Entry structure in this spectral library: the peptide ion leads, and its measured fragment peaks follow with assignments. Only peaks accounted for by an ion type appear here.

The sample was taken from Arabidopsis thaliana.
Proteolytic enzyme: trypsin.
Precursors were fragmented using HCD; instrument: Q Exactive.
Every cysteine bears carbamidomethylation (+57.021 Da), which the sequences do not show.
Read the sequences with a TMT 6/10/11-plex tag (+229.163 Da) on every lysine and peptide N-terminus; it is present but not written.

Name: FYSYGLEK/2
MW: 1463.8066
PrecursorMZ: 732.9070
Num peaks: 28
120.080 7 Imm-F
136.075 6 Imm-Y
230.169 100 tag ion
349.241 17 a1
376.274 27 y1
377.233 26 b1
487.305 2 y2-H2O
505.313 11 y2
512.306 8 a2
540.298 16 b2
599.337 4 a3
609.323 2 b3-H2O
618.399 5 y3
627.331 17 b3
675.423 19 y4
723.905 2 p-H2O++
724.400 4 p-NH3++
762.403 6 a4
772.375 3 b4-H2O
790.396 9 b4
838.487 11 y5
847.412 15 b5
907.496 2 y6-H2O
925.515 16 y6
932.495 4 a6
960.487 7 b6
1088.572 13 y7
1089.558 16 b7
Reliability: 99%

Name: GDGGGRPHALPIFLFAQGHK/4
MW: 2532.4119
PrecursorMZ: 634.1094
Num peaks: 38
110.071 37 Imm-H
120.080 100 Imm-F
167.094 5 GH-CO internal
183.150 12 LP-CO internal
195.088 4 GH internal
211.144 5 LP internal
230.169 64 tag ion
257.170 19 y2++
261.159 4 IF internal
285.683 12 y3++
341.200 12 y4-NH3++
358.212 5 PIF internal
376.274 62 y1
383.210 9 b10+++
383.545 9 b10+++ isotope
385.232 6 y5++
402.219 8 b2
415.561 3 b11+++
415.896 5 b11+++ isotope
509.259 7 b9-NH3++
513.336 16 y2
514.330 8 y2 isotope
517.772 13 b9++
565.800 6 b10-NH3++
566.307 8 b10-NH3++ isotope
570.354 35 y3
574.309 49 b10++
622.840 15 b11++
679.377 56 b12++
698.423 15 y4
752.442 4 y5-NH3
752.912 71 b13++
769.459 12 y5
770.453 5 y5 isotope
809.455 32 b14++
809.951 36 b14++ isotope
882.996 8 b15++
916.532 9 y6
Reliability: 99%

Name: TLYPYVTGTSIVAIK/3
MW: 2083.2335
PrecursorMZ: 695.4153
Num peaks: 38
136.075 8 Imm-Y
143.117 2 VA-CO internal
159.076 14 TG internal
171.112 3 VA internal
173.128 6 VT-CO internal
183.113 3 VT-H2O internal
185.165 3 IV-CO internal
201.123 9 VT internal
213.159 3 IV internal
230.169 28 tag ion
233.129 6 YP-CO internal
242.112 10 TGT-H2O internal
260.124 2 TGT internal
261.123 6 YP internal
303.223 2 a1
331.216 7 b1
360.187 3 PYV internal
376.274 78 y1
416.310 2 a2
444.300 26 b2
489.358 56 y2
560.395 71 y3
579.371 6 a3
607.363 100 b3
659.463 67 y4
704.417 5 b4
772.554 9 y5
839.482 10 a5
840.489 10 a5 isotope
859.583 5 y6
867.479 65 b5
938.553 6 a6
960.627 2 y7
966.545 33 b6
1067.600 5 b7
1124.619 3 b8
1294.682 6 b10-H2O
1312.686 2 b10
Reliability: 99%